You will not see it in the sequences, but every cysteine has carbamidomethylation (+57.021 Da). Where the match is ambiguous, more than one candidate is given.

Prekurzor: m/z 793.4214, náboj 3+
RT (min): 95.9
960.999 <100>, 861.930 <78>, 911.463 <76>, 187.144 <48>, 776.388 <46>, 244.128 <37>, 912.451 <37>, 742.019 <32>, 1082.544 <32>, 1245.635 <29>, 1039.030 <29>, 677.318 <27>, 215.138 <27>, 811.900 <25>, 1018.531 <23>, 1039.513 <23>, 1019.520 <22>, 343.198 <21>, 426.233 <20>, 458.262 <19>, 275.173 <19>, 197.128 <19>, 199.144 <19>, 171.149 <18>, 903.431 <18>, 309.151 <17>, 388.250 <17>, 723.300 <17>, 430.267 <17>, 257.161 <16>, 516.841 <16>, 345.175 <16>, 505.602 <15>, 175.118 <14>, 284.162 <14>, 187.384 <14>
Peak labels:
275.173	y2 +QK
388.250	y3 +L
677.318	y5 +CE
776.388	y6 +V
1018.531	y8 +NK
861.930	y14^2
911.463	y15^2 +V
960.999	y16^2 +V
1039.030	y18^2 +GV
1082.544	y19^2 +S
215.138	b2 +LT
458.262	b5 +SGV
257.161	y2-H2O
197.128	b2-H2O
284.162	b3-H2O
187.144	a2
430.267	a5
171.149	internal VV-CO
199.144	internal VV
244.128	internal SGV
343.198	internal SGVV
345.175	internal TSGV
Peptide matches:
- LTSGVVVTNDFNLNKVCELQK, probability 99%
Calculated monoisotopic mass: 2377.2311 Da | Precursor mass error: +4.7 ppm | Intensity explained: 71% | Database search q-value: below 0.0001 | Protein: PilT domain-containing protein (BATR1942_19055, A0ABM5M3J4) | Position in protein: 259-279

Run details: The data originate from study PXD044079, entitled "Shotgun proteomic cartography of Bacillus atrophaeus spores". The sample originates from Bacillus atrophaeus ATCC 9372. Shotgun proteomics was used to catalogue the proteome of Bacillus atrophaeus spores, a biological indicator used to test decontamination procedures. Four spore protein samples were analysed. Conditions of this sample: strain: ATCC 9372; material: spores; extract: SDS-PAGE single band, trypsin digest. The protease used was trypsin. The spectra were recorded on Q Exactive HF.